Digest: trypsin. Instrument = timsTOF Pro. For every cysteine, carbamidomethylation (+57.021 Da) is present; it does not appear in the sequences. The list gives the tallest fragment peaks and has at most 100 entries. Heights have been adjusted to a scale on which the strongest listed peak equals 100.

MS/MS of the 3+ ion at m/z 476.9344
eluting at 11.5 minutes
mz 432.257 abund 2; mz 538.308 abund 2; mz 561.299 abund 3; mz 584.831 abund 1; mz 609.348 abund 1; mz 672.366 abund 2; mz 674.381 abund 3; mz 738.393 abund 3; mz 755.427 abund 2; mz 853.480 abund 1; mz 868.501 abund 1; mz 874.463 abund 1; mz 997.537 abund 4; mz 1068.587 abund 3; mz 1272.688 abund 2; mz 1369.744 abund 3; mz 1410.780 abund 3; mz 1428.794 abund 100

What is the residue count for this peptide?
12 residues long.

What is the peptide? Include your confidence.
{"RRLEAELEAVSR": 0.99}

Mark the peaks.
mz,ion
432.257,y4
561.299,y5
674.381,y6
874.463,y8
1272.688,y11
755.427,b6
868.501,b7
997.537,b8
1068.587,b9
538.308,b4-NH3
609.348,b5-NH3
738.393,b6-NH3
1428.794,parent

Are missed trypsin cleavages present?
2: after R1 and R2.

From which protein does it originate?
CAP-Gly domain-containing linker protein 2 (Clip2, Q9Z0H8), residues 876 to 887 (other genes whose proteins hold it: 1).

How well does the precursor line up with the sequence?
Calc. m/z 476.9354, error -2.2 ppm.